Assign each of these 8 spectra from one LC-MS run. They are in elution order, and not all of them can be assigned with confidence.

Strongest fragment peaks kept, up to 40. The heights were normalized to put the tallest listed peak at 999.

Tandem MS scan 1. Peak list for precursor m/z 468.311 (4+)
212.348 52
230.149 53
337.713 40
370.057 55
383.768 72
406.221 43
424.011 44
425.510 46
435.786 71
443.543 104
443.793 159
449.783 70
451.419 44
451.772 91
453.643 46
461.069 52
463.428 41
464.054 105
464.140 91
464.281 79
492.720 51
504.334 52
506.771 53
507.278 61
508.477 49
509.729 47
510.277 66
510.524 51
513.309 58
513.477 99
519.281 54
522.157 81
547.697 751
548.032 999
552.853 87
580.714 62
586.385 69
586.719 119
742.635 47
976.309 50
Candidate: unidentified
Measured neutral mass: 1869.215 Da

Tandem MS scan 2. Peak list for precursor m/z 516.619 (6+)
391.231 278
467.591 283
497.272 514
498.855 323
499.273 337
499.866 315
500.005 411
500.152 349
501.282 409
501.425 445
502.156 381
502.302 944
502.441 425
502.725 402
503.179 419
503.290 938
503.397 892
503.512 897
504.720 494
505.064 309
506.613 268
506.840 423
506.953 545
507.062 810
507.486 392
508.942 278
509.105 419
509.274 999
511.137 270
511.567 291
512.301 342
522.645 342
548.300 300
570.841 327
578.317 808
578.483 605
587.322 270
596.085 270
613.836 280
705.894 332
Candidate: no peptide assigned
Measured neutral mass: 3093.670 Da

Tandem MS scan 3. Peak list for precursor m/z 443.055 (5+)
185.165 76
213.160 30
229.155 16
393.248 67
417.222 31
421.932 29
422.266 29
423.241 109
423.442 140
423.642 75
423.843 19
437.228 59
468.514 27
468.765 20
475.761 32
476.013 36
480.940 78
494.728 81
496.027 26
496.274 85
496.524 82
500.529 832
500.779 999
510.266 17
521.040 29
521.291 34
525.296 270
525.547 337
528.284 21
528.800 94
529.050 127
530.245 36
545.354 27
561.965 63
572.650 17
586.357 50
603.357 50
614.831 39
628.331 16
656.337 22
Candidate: LVQRPKTARDFQPANKRSV
ID confidence: weak
Measured neutral mass: 2210.239 Da
Annotation: y(5) 603.357, b(2) 213.160, b(12)^3 480.940, a(2) 185.165

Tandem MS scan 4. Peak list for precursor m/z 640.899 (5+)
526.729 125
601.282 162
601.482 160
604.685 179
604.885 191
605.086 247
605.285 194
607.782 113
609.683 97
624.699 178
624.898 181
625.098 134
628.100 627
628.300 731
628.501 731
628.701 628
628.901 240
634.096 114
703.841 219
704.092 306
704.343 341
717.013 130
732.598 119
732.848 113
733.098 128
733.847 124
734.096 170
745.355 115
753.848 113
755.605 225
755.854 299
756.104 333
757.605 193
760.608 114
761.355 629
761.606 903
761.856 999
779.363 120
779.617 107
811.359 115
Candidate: SADDKKEYDEKAAKDKERYQKEM(ox)ESY
ID confidence: weak
Measured neutral mass: 3199.459 Da
Annotation: y(11)^2 753.848, y(12)^2 811.359, y(17)^3 717.013, b(9)^2 526.729, y(12)-CH4SO^2 779.363, b(6)-NH3 628.300, precursor-CH4SO^5 628.100

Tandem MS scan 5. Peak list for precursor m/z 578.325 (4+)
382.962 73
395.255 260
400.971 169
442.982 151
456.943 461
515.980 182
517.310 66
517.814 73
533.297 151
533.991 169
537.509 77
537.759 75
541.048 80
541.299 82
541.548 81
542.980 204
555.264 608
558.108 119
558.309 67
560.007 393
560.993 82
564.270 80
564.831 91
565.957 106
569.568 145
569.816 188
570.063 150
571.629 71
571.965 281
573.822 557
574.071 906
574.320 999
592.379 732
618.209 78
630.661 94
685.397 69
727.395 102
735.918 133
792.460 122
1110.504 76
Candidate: QENKVQIGDDPKVKRSVEKL
ID confidence: weak
Measured neutral mass: 2309.271 Da
Annotation: y(10)^2 592.379, y(10)^3 395.255, y(13)^2 735.918, y(14)^2 792.460, b(10)^2 564.270, y(5)-NH3 558.309, b(10)-NH3 1110.504, b(10)-H2O^2 555.264, precursor-H2O^4 573.822, precursor-NH3^4 574.071, precursor-NH3^4 isotope 574.320

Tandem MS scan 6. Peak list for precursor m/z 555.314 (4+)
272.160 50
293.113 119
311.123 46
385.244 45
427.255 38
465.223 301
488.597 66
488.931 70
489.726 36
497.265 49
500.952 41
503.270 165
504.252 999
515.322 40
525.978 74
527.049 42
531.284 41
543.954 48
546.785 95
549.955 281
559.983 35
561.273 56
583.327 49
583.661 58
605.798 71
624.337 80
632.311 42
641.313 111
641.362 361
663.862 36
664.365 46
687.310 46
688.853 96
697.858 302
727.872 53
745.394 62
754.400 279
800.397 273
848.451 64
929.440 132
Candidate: none found
Measured neutral mass: 2217.227 Da

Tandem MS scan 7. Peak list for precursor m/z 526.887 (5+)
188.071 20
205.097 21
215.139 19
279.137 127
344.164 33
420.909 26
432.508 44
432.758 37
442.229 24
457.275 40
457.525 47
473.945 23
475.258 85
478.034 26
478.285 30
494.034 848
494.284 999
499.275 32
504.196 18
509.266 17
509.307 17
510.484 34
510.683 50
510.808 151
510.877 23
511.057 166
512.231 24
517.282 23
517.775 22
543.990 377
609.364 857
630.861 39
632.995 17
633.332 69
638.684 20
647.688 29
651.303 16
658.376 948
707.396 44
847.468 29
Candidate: no peptide assigned
Measured neutral mass: 2629.399 Da

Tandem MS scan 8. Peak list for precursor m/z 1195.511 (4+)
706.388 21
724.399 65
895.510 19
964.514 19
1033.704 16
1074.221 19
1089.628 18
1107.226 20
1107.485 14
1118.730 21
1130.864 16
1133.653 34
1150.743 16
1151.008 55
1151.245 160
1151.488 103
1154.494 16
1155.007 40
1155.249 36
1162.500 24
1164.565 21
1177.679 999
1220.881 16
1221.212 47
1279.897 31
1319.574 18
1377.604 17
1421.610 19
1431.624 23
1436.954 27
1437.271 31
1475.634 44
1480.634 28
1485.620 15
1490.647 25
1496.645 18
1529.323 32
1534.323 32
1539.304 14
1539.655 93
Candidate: none found
Measured neutral mass: 4778.015 Da

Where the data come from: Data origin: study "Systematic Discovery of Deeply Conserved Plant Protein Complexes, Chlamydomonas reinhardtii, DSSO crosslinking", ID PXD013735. Sampled organism(s): Chlamydomonas reinhardtii. Sample details: run type: fraction series; strain: UTEX 90; material: whole-cell native extract; treatment: DSSO crosslinking (0.5 mM, 1 hour); extract: size exclusion chromatography fraction of native extract; fraction: SEC fraction 15. The digestion used chymotrypsin. The instrument was Orbitrap Fusion Lumos, and the fragmentation method was CID.